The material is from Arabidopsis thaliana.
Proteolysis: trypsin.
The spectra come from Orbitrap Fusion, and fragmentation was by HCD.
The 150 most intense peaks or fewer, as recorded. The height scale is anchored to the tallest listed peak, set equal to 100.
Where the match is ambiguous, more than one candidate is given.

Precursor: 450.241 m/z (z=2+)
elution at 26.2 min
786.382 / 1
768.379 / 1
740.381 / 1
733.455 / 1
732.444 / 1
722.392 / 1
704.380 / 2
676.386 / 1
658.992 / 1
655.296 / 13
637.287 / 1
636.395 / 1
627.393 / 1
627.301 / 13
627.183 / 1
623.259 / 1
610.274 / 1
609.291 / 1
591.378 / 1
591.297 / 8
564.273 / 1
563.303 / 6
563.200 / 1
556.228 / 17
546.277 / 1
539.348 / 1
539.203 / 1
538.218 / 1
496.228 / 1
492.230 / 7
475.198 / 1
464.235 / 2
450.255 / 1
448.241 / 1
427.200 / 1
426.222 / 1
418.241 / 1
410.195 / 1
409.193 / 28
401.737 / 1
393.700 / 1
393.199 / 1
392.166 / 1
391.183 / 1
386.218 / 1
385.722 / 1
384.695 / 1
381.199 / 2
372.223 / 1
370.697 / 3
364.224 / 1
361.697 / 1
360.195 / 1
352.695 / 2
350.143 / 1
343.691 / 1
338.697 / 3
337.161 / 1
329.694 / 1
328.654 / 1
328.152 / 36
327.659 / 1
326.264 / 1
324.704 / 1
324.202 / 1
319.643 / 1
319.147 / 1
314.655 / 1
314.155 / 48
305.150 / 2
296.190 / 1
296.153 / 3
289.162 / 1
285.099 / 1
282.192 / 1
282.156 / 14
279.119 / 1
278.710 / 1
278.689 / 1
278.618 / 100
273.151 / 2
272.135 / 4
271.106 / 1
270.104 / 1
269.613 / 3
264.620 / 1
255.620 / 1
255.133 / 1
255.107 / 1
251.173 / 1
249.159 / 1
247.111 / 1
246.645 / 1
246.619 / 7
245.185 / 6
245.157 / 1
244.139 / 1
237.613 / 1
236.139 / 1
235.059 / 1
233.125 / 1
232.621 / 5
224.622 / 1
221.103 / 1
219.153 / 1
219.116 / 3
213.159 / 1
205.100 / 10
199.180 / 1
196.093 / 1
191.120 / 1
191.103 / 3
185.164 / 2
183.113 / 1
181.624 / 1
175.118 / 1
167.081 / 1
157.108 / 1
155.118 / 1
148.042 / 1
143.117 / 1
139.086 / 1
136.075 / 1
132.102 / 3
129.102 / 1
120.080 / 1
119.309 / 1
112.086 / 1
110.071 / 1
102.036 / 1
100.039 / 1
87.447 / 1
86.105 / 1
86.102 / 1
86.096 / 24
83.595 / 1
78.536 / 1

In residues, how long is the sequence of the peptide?
Length: 7 residues.

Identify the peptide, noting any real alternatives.
RDHM[Oxidation]VLL
Match confidence: 98%
Could also be: none in contention

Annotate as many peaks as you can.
{"278.618": "b4++", "328.152": "b5++", "409.193": "b3", "86.096": "L/I immonium", "556.228": "b4", "655.296": "b5", "627.301": "a5", "591.297": "b5-CH4SO", "492.230": "b4-CH4SO", "245.185": "y2", "272.135": "b2", "219.116": "M[Oxidation]V-CO internal", "132.102": "y1", "269.613": "b4-H2O++", "381.199": "a3", "185.164": "VL-CO internal", "704.380": "b6-CH4SO", "391.183": "b3-H2O", "384.695": "b6++", "279.119": "b4++ iso1", "768.379": "b6", "740.381": "a6", "213.159": "VL internal", "418.241": "p-CH4SO++", "319.147": "b5-H2O++", "247.111": "M[Oxidation]V internal", "360.195": "M[Oxidation]VL internal", "110.071": "H immonium", "538.218": "b4-H2O", "328.654": "b5++ iso1", "112.086": "R-NH3 immonium", "539.203": "b4-NH3", "270.104": "b4-NH3++", "392.166": "b3-NH3", "637.287": "b5-H2O", "255.107": "b2-NH3", "410.195": "b3 iso1", "285.099": "HM[Oxidation] internal", "244.139": "a2"}

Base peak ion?
The signal at m/z 278.618 is annotated b4++: the first 4 residues (RDHM), charge 2+.

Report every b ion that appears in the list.
b2, b3, b4, b5 and b6.

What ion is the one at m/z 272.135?
Assignment for m/z 272.135: b2, i.e. the first 2 residues (RD), charge 1+.

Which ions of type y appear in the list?
y1 and y2.